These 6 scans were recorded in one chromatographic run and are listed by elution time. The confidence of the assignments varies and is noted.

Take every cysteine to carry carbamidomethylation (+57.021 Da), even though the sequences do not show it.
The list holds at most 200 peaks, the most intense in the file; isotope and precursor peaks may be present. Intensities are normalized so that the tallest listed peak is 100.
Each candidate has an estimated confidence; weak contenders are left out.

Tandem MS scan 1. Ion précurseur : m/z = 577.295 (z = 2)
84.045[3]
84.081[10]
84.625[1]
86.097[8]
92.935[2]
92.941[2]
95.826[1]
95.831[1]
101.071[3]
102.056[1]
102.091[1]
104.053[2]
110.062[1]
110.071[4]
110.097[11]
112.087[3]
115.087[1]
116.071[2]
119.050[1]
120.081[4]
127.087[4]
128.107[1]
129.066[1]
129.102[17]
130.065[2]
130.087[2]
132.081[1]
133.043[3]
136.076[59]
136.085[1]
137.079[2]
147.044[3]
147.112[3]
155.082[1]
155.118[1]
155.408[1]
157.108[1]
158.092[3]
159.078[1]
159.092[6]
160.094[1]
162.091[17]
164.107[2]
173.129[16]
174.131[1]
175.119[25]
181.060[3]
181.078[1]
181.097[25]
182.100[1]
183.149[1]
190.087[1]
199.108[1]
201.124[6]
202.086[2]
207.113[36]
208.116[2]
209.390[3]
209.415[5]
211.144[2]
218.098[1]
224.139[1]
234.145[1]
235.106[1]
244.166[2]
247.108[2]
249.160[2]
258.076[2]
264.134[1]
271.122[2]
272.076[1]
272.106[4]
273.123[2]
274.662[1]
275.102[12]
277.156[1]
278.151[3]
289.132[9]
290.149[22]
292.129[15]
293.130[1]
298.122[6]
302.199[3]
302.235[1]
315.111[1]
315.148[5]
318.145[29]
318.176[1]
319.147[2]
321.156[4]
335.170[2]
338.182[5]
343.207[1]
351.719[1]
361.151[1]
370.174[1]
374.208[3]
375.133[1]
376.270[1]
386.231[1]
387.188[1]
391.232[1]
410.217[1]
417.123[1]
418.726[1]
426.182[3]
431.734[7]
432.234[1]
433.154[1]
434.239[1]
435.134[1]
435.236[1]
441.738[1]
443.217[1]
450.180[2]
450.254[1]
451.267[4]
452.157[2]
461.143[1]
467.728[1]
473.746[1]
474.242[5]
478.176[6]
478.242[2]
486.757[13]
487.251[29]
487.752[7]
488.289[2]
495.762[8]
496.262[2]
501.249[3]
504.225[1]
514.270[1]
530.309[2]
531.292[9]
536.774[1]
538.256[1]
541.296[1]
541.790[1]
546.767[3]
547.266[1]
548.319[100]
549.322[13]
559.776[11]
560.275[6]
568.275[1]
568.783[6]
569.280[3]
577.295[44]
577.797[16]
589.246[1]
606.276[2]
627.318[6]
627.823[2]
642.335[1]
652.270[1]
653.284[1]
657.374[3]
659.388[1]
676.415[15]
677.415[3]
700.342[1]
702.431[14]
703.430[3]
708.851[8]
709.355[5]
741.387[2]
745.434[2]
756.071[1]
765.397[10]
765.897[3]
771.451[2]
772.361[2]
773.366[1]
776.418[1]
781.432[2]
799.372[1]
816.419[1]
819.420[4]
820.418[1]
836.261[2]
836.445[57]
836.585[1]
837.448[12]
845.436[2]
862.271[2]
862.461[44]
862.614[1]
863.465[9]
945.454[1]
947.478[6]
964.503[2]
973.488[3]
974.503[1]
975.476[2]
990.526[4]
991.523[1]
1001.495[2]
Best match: none found

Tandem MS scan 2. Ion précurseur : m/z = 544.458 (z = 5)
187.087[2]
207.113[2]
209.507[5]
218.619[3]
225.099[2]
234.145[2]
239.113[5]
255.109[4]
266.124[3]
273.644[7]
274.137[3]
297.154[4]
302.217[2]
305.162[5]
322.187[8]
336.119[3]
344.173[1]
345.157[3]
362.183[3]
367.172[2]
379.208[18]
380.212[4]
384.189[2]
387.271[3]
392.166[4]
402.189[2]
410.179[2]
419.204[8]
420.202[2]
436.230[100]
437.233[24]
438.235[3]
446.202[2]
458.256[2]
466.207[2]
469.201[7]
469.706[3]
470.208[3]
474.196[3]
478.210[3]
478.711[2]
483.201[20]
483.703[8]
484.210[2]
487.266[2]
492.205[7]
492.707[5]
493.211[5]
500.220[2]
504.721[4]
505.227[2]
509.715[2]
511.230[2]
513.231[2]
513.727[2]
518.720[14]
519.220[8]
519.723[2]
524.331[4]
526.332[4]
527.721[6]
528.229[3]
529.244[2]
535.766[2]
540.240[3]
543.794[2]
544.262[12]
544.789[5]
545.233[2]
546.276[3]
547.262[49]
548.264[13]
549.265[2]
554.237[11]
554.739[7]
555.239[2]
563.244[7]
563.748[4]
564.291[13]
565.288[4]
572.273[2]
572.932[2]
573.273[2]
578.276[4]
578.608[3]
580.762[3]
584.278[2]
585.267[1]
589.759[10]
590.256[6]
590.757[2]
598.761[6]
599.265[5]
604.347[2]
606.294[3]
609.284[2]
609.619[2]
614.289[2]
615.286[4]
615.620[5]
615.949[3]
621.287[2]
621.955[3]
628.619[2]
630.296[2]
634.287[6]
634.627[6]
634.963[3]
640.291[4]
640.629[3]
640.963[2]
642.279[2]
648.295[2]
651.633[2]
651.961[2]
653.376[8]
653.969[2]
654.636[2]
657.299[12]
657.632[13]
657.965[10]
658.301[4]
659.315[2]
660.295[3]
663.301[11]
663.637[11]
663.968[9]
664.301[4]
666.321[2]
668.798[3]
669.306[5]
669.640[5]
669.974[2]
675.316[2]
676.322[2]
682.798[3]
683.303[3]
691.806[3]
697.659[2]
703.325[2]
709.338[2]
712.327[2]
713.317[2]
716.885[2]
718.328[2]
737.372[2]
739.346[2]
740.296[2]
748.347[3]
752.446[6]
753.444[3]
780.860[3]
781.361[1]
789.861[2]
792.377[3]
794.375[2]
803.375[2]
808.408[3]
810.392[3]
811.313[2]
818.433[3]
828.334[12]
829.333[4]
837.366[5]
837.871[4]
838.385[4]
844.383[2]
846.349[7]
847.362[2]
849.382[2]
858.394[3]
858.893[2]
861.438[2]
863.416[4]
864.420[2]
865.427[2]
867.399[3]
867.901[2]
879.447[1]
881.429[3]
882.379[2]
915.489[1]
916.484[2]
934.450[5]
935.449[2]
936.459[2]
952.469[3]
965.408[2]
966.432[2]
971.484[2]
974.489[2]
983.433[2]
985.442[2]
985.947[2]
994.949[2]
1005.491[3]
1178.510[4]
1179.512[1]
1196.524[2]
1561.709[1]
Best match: EGKSEEADHAAAWLTHQGSFQGGFR isolated at M+2 [almost certain]
Calculated mass: 2715.2426 Da
Share of listed intensity explained: 56%
Cleavages seen: 16 of 24
Assigned peaks: 218.619: y4++; 239.113: int. TH; 266.124: b5++; 274.137: y5-NH3++; 297.154: b3-H2O; 305.162: y2-NH3; 322.187: y2; 362.183: y3-NH3; 367.172: int. THQ; 379.208: y3; 380.212: y3 iso1; 384.189: b4-H2O; 410.179: int. HQGS; 419.204: y4-NH3; 436.230: y4; 437.233: y4 iso1; 438.235: y4 iso2; 483.201: b9-H2O++; 483.703: b9-H2O++ iso1; 492.205: b9++; 492.707: b9++ iso1; 493.211: b9++ iso2; 513.231: b5-H2O; 518.720: b10-H2O++; 519.220: b10-H2O++ iso1; 519.723: b10-H2O++ iso2; 527.721: b10++; 547.262: y5-NH3; 548.264: y5-NH3 iso1; 549.265: y5-NH3 iso2; 554.237: b11-H2O++; 554.739: b11-H2O++ iso1; 555.239: b11-H2O++ iso2; 563.244: b11++; 563.748: b11++ iso1; 564.291: y5; 589.759: b12-H2O++; 590.256: b12-H2O++ iso1; 590.757: b12-H2O++ iso2; 598.761: b12++; 599.265: b12++ iso1; 621.287: b17+++; 640.291: b18+++; 640.629: b18+++ iso1; 640.963: b18+++ iso2; 642.279: b6-H2O; 659.315: y12-NH3++; 669.306: b19+++; 669.640: b19+++ iso1; 669.974: b19+++ iso2; 682.798: b13-H2O++; 683.303: b13-H2O++ iso1; 691.806: b13++; 713.317: b7-H2O; 718.328: b20+++; 739.346: b14-H2O++; 748.347: b14++; 789.861: b15-H2O++; 828.334: b8-H2O; 829.333: b8-H2O iso1; 838.385: y8-NH3; 846.349: b8; 858.394: b16-H2O++; 858.893: b16-H2O++ iso1; 867.399: b16++; 867.901: b16++ iso1; 965.408: b9-H2O; 966.432: y9-NH3; 994.949: b19-NH3++; 1178.510: b12-H2O; 1179.512: b12-H2O iso1; 1196.524: b12

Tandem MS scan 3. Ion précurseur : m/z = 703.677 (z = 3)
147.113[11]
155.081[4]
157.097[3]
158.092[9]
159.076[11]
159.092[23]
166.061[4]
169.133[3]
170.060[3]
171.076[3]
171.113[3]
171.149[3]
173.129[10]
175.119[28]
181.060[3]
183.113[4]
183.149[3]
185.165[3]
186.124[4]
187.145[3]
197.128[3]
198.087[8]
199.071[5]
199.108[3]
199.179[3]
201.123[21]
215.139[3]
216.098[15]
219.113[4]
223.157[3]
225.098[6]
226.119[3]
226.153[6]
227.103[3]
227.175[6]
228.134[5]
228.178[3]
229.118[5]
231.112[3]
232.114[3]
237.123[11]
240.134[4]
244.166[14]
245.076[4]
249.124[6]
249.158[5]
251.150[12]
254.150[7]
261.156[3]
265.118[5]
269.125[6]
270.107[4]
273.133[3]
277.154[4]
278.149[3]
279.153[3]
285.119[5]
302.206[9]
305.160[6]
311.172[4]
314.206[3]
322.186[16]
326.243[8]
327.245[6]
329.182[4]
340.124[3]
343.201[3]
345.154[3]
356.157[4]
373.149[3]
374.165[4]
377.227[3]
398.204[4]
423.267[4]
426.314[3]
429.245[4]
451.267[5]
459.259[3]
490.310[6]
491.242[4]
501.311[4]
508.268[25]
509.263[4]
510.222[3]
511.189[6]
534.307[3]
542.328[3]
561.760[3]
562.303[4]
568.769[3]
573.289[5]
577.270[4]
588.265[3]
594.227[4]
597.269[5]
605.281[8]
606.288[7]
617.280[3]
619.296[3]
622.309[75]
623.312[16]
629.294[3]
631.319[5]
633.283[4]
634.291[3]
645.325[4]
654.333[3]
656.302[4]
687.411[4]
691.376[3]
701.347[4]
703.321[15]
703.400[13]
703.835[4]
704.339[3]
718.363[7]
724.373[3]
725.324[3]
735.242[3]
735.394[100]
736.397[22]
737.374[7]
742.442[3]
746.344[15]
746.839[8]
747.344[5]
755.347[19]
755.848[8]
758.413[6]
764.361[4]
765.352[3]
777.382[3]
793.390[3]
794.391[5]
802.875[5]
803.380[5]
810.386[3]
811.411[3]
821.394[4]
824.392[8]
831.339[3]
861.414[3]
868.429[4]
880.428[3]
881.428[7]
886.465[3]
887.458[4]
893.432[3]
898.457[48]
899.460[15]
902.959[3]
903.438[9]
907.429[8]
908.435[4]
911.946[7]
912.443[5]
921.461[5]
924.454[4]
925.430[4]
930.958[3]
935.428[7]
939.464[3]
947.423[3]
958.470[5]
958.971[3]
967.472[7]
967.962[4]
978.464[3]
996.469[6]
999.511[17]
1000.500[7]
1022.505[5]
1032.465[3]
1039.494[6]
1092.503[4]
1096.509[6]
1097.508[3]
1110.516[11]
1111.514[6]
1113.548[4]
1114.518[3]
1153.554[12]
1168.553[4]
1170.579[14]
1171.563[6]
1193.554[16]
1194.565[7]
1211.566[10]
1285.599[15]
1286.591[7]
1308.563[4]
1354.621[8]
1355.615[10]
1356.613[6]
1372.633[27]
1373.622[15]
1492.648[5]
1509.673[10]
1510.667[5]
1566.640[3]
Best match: ASQSLLHSNGNTYLS(fo)WFR [highly likely]
Calculated mass: 2108.0076 Da
Share of listed intensity explained: 32%
Cleavages seen: 12 of 17
Assigned peaks: 158.092: y1-NH3; 159.076: b2; 159.092: imm. W; 175.119: y1; 269.125: b3-H2O; 270.107: b3-NH3; 305.160: y2-NH3; 311.172: int. QSL-H2O; 314.206: int. SLL; 322.186: y2; 329.182: int. QSL; 356.157: b4-H2O; 373.149: int. SNGN; 374.165: b4; 451.267: int. SLLH; 491.242: y3-NH3; 508.268: y3; 577.270: y9-H2O++; 605.281: y4-H2O; 606.288: y4-H2O iso1; 718.363: y5-H2O; 746.344: y12-H2O++; 746.839: y12-H2O++ iso1; 747.344: y12-H2O++ iso2; 755.347: y12++; 755.848: y12++ iso1; 802.875: y13-H2O++; 803.380: y13-H2O++ iso1; 868.429: y14++; 881.428: y6-H2O; 903.438: y15-NH3++; 911.946: y15++; 912.443: y15++ iso1; 967.472: y16-NH3++; 978.464: b10-NH3; 1000.500: y7; 1092.503: b11-NH3; 1096.509: y8-H2O; 1097.508: y8-H2O iso1; 1114.518: y8; 1153.554: y9-H2O; 1171.563: y9; 1193.554: b12-NH3; 1194.565: b12-NH3 iso1; 1285.599: y10; 1286.591: y10 iso1; 1354.621: y11-H2O; 1355.615: b13-H2O; 1356.613: b13-H2O iso1; 1372.633: y11; 1492.648: y12-NH3; 1509.673: y12; 1510.667: y12 iso1

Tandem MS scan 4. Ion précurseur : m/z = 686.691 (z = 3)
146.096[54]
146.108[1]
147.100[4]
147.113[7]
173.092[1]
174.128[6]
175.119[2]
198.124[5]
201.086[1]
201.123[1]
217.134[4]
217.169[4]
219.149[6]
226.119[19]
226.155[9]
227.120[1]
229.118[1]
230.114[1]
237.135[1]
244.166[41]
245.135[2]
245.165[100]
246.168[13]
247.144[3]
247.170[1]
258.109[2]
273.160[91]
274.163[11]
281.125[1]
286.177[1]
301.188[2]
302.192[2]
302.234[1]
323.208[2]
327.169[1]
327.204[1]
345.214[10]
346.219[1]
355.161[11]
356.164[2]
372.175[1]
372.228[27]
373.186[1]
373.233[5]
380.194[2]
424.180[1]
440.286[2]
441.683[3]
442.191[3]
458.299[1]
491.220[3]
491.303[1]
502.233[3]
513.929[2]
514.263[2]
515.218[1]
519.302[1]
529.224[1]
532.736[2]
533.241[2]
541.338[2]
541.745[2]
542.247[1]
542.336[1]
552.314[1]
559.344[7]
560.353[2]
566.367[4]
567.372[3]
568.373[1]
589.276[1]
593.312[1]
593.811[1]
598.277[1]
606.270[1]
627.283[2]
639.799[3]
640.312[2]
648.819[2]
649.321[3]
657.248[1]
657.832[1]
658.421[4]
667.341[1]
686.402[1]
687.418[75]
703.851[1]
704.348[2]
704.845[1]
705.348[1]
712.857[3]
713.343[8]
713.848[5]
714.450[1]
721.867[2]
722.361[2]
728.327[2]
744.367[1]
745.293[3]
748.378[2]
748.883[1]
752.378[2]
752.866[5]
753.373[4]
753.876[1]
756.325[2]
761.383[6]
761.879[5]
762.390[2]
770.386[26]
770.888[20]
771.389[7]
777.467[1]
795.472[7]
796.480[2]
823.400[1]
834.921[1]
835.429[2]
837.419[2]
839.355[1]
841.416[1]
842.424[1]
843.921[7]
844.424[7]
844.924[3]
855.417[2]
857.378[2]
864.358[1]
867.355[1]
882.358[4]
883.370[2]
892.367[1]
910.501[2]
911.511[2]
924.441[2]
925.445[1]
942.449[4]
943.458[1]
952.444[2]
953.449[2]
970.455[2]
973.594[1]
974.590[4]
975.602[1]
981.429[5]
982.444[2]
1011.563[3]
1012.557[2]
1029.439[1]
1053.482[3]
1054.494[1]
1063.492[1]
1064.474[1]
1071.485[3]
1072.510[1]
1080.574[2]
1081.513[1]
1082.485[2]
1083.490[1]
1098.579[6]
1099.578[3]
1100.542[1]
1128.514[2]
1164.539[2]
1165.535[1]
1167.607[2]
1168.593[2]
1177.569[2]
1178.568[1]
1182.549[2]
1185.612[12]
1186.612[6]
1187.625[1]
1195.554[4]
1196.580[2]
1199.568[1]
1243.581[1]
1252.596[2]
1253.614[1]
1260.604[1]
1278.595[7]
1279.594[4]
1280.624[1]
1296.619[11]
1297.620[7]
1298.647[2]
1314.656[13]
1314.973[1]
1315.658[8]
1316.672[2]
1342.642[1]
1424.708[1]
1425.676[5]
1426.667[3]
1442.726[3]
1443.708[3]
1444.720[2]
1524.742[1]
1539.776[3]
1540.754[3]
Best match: (+26)-VFVFPQESSTDHVTLTPK [highly likely]
Calculated mass: 2057.0470 Da
Share of listed intensity explained: 61%
Cleavages seen: 14 of 17
Assigned peaks: 147.113: y1; 198.124: int. PQ-CO; 201.123: int. VT; 219.149: int. FV-CO; 226.119: int. PQ; 226.155: y2-H2O; 227.120: int. PQ iso1; 230.114: int. QE-CO; 237.135: int. HV; 244.166: y2; 245.165: a2; 246.168: a2 iso1; 247.144: int. FV; 247.170: a2 iso2; 258.109: int. QE; 273.160: b2; 274.163: b2 iso1; 327.204: y3-H2O; 345.214: y3; 346.219: y3 iso1; 355.161: int. PQE; 356.164: int. PQE iso1; 372.228: b3; 373.186: int. FPQ; 373.233: b3 iso1; 440.286: y4-H2O; 442.191: int. PQES; 458.299: y4; 491.303: a4; 502.233: int. FPQE; 519.302: b4; 529.224: int. PQESS; 541.338: y5-H2O; 542.336: y5-H2O iso1; 559.344: y5; 593.312: y11++; 593.811: y11++ iso1; 649.321: y12-NH3++; 657.832: y12++; 712.857: y13-H2O++; 713.343: y13-NH3++; 713.848: y13-NH3++ iso1; 721.867: y13++; 761.383: y14-H2O++; 761.879: y14-H2O++ iso1; 770.386: y14++; 770.888: y14++ iso1; 771.389: y14++ iso2; 777.467: y7-H2O; 795.472: y7; 796.480: y7 iso1; 834.921: y15-H2O++; 835.429: y15-H2O++ iso1; 843.921: y15++; 844.424: y15++ iso1; 844.924: y15++ iso2; 910.501: y8; 911.511: y8 iso1; 1080.574: y10-H2O; 1098.579: y10; 1099.578: y10 iso1; 1167.607: y11-H2O; 1168.593: y11-NH3; 1185.612: y11; 1186.612: y11 iso1; 1187.625: y11 iso2; 1314.656: y12; 1315.658: y12 iso1; 1316.672: y12 iso2; 1424.708: y13-H2O; 1425.676: y13-NH3; 1426.667: y13-NH3 iso1; 1442.726: y13; 1539.776: y14

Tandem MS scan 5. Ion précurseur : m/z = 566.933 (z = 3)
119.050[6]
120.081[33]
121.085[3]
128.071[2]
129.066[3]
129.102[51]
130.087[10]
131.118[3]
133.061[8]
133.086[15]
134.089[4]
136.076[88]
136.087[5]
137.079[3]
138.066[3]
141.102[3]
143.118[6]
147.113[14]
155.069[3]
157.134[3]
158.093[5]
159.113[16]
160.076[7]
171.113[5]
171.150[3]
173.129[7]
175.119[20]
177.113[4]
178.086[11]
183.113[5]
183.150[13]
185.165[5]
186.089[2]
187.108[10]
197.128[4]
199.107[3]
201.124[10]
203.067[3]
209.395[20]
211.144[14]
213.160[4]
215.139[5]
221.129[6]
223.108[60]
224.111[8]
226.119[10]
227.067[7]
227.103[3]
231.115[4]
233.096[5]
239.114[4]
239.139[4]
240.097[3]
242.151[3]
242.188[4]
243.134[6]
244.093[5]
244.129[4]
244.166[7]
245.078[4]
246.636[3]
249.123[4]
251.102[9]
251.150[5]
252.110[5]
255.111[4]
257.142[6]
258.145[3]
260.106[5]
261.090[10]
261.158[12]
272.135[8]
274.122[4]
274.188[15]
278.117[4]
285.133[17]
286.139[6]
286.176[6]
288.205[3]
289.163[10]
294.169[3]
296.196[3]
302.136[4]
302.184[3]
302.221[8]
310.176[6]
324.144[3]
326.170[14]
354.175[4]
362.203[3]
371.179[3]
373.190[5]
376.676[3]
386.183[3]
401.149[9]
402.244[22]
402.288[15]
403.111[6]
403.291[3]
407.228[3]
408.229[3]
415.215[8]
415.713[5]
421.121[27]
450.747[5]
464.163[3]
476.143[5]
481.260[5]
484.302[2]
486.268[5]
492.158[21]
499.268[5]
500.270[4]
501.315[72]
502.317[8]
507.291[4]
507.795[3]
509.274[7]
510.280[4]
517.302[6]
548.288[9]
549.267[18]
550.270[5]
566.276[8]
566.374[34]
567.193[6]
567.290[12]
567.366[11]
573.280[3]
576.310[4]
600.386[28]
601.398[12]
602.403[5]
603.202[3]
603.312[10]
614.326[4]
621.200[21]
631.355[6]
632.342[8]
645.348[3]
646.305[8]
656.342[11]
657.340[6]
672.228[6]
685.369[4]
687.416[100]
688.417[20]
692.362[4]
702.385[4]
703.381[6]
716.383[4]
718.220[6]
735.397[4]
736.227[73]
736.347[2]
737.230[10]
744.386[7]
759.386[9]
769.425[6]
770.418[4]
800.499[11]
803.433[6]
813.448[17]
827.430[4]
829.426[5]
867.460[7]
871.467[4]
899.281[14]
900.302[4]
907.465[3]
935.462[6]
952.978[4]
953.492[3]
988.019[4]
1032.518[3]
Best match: (+26)-M(ox)SCAEDYLSVVLNR [highly likely]
Calculated mass: 1697.7753 Da
Share of listed intensity explained: 40%
Cleavages seen: 12 of 13
Assigned peaks: 136.076: imm. Y; 137.079: imm. Y iso1; 158.093: y1-NH3; 159.113: int. SV-CO; 173.129: int. LS-CO; 175.119: y1; 183.113: int. LS-H2O; 185.165: int. VL-CO; 187.108: int. SV; 201.124: int. LS; 213.160: int. VL; 227.067: int. ED-H2O; 233.096: a2; 245.078: int. ED; 261.090: b2; 272.135: y2-NH3; 286.176: int. SVV; 289.163: y2; 402.244: y3; 403.111: b3-H2O; 421.121: b3; 464.163: a4; 476.143: int. CAED; 492.158: b4; 501.315: y4; 502.317: y4 iso1; 600.386: y5; 621.200: b5; 672.228: b6-CH4SO; 687.416: y6; 688.417: y6 iso1; 718.220: b6-H2O; 736.227: b6; 737.230: b6 iso1; 800.499: y7

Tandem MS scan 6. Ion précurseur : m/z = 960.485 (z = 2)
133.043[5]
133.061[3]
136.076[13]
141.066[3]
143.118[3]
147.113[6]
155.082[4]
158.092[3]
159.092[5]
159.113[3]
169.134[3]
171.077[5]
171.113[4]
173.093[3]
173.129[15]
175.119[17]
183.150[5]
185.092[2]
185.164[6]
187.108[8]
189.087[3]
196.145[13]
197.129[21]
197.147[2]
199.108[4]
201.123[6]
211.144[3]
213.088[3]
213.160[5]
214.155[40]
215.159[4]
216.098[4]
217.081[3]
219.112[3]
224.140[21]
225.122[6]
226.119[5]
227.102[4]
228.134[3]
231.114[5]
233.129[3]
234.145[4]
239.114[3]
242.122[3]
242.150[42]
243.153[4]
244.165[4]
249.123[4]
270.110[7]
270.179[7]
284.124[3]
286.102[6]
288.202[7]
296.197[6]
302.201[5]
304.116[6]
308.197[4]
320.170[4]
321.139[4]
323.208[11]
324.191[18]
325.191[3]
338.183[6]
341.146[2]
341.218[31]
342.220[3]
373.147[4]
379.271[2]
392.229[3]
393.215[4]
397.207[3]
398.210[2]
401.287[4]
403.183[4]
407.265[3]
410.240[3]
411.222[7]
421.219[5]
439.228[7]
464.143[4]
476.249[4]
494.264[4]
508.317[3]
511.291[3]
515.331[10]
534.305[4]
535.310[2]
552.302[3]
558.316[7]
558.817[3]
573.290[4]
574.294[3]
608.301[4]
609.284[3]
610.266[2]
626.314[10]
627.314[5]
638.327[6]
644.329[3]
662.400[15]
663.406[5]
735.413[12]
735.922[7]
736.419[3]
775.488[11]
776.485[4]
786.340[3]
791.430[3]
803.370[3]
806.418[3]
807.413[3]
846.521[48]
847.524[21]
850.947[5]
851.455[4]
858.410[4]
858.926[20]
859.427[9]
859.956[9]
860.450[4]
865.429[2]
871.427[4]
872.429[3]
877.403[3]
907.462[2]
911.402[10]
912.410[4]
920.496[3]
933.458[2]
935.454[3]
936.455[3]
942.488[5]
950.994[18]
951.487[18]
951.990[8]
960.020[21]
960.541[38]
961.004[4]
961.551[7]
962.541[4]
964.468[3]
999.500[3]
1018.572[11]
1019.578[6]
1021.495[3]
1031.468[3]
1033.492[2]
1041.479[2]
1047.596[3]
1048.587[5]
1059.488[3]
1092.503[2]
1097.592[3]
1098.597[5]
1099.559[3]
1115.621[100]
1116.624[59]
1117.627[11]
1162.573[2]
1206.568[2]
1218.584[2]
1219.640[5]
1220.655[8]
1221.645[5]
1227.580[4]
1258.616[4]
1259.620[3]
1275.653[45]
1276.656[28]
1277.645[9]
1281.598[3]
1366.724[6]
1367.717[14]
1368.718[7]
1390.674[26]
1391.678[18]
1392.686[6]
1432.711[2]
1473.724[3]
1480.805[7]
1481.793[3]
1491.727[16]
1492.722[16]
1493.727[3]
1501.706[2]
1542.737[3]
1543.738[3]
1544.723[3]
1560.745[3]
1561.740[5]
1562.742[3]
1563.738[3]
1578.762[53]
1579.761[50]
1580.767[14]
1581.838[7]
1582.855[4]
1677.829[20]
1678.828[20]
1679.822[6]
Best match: QLVSTDCPGDALFNLLR isolated at M+1 [highly likely]
Calculated mass: 1917.9618 Da
Share of listed intensity explained: 60%
Cleavages seen: 14 of 16
Assigned peaks: 133.043: imm. C(cam); 155.082: int. PG; 158.092: y1-NH3; 159.113: int. VS-CO; 171.077: int. ST-H2O; 175.119: y1; 185.164: int. LV-CO; 187.108: int. VS; 189.087: int. ST; 213.160: int. LV; 214.155: a2; 215.159: a2 iso1; 217.081: int. TD; 224.140: b2-H2O; 225.122: b2-NH3; 228.134: int. NL; 242.150: b2; 243.153: b2 iso1; 270.110: int. PGD; 286.102: int. STD-H2O; 288.202: y2; 304.116: int. STD; 323.208: b3-H2O; 324.191: b3-NH3; 325.191: b3-NH3 iso1; 341.146: int. PGDA; 341.218: b3; 342.220: b3 iso1; 401.287: y3; 403.183: int. VSTD; 410.240: b4-H2O; 411.222: b4-NH3; 464.143: int. STDC; 511.291: b5-H2O; 515.331: y4; 558.316: y10++; 558.817: y10++ iso1; 626.314: b6-H2O; 627.314: b6-H2O iso1; 638.327: y11++; 644.329: b6; 662.400: y5; 663.406: y5 iso1; 775.488: y6; 776.485: y6 iso1; 786.340: b7-H2O; 846.521: y7; 847.524: y7 iso1; 1018.572: y9; 1019.578: y9 iso1; 1098.597: y10-NH3; 1115.621: y10; 1116.624: y10 iso1; 1117.627: y10 iso2; 1258.616: y11-NH3; 1259.620: y11-NH3 iso1; 1275.653: y11; 1276.656: y11 iso1; 1390.674: y12; 1391.678: y12 iso1; 1392.686: y12 iso2; 1473.724: y13-H2O; 1491.727: y13; 1492.722: y13 iso1; 1493.727: y13 iso2; 1560.745: y14-H2O; 1561.740: y14-NH3; 1562.742: y14-NH3 iso1; 1563.738: y14-NH3 iso2; 1578.762: y14; 1579.761: y14 iso1; 1580.767: y14 iso2; 1677.829: y15; 1678.828: y15 iso1; 1679.822: y15 iso2

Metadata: The sample material stems from Ursus arctos arctos. Conditions of this sample: material: blood plasma (EDTA); extract: 50K MWCO filter permeate. The protease here was trypsin. Instrument: Q Exactive HF, HCD.